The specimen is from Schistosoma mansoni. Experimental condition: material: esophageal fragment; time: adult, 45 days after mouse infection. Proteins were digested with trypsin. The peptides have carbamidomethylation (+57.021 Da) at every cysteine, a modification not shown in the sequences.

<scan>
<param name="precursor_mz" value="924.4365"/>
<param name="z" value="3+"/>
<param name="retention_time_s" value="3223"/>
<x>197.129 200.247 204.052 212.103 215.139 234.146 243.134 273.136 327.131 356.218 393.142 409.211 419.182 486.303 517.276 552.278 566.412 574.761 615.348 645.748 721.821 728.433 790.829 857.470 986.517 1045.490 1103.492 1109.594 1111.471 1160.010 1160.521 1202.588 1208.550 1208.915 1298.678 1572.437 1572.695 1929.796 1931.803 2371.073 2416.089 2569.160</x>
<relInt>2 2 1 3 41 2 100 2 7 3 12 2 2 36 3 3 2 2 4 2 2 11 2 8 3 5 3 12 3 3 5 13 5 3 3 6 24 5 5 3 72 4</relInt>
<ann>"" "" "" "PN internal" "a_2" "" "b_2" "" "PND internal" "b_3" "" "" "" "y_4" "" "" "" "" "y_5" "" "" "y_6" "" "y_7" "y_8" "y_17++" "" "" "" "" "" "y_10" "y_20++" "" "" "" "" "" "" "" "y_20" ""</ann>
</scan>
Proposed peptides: {"IEIPNDNEEVRMESEEEIEPTLR": "good"}
Modifications: none | Theoretical neutral mass: 2770.2967 Da | Precursor mass error: -3.3 ppm | Backbone bonds with an ion: 9 of 22 | Protein match: Smp_200800 (G4V9Y2) | Species: Schistosoma mansoni | Neutral mass: 2770.288 Da | Order not shown by the fragments: I1-E2, P4-D6, N7-E13, S14-E15, P20-R23